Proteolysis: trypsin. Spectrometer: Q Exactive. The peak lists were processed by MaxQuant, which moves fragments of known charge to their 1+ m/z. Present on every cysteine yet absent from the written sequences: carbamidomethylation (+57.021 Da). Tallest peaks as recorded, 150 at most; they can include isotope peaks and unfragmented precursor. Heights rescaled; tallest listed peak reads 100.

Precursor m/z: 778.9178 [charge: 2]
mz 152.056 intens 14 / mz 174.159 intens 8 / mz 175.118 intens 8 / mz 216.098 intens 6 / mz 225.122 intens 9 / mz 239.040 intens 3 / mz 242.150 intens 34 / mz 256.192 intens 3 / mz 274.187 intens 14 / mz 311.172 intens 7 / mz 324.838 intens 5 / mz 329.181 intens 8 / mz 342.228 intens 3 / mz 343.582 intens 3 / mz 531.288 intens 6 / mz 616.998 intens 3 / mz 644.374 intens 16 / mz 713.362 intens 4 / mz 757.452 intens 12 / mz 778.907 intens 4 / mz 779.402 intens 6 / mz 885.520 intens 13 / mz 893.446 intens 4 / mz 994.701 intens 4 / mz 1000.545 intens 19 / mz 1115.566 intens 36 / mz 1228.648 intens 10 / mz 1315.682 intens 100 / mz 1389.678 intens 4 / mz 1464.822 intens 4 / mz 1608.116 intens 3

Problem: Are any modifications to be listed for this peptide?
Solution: Yes, it has deamidation on N5.

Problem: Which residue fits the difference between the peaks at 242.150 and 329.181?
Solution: It works out to 87.031, which fits serine (S) (residue mass 87.032).

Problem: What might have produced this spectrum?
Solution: IQSLN[+0.9840]DQLIQEVR 99%

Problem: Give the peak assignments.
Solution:
y1+	175.118
internal QS	216.098
b2-NH3+	225.122
b2+	242.150
y2+	274.187
b3-H2O+	311.172
b3+	329.181
y4+	531.288
y5+	644.374
y12-H2O++	713.362
y6+	757.452
y7+	885.520
y8+	1000.545
y9+	1115.566
y10+	1228.648
y11+	1315.682

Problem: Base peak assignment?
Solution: m/z 1315.682 corresponds to y11+, i.e. the last 11 residues (SLNDQLIQEVR), charge 1+.

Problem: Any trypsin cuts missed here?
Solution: Zero missed sites.

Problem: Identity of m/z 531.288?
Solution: The signal at m/z 531.288 is annotated y4+: the last 4 residues (QEVR), charge 1+.

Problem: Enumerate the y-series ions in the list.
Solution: y1, y2, y4, y5, y6, y7, y8, y9, y10 and y11.